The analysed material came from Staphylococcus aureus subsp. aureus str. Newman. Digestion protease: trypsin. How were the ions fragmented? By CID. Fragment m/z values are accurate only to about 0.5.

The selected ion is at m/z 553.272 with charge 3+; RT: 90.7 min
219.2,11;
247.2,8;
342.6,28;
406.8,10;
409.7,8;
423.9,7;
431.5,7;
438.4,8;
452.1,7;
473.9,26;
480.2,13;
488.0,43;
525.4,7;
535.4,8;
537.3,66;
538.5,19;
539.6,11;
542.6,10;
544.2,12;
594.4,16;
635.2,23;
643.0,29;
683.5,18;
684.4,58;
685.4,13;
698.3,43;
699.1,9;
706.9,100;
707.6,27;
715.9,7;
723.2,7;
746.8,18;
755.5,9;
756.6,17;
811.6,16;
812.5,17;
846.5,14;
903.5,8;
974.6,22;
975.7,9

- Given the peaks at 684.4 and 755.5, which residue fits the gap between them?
  Here the gap is 71.1, a match for alanine (A) with its residue mass of 71.0.

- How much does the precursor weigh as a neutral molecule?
  It comes to 1656.794 Da, via (m/z − 1.00728) × 3.

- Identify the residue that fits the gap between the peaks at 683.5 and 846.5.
  The match is tyrosine (Y): gap 163.0, residue mass 163.1.

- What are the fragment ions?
  480.2: y4
537.3: y5
684.4: y6
755.5: y7
812.5: y8
406.8: y8++
683.5: b6
846.5: b7
423.9: b7++
903.5: b8
452.1: b8++
974.6: b9
488.0: b9++
756.6: b14++
594.4: b5-H2O
342.6: b6++ or y6++
538.5: y5 isotope
685.4: y6 isotope
975.7: b9 isotope

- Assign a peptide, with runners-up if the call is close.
  IVHDFAYGAFGFDAK, very high

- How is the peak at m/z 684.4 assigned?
  m/z 684.4 represents y6, namely the last 6 residues (FGFDAK), charge 1+.

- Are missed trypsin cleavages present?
  Count: 0.

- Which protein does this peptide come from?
  Aminotransferase (NWMN_2460, A0A0H3KF73), residues 197 to 211.

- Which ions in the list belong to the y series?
  y4, y5, y6, y7 and y8.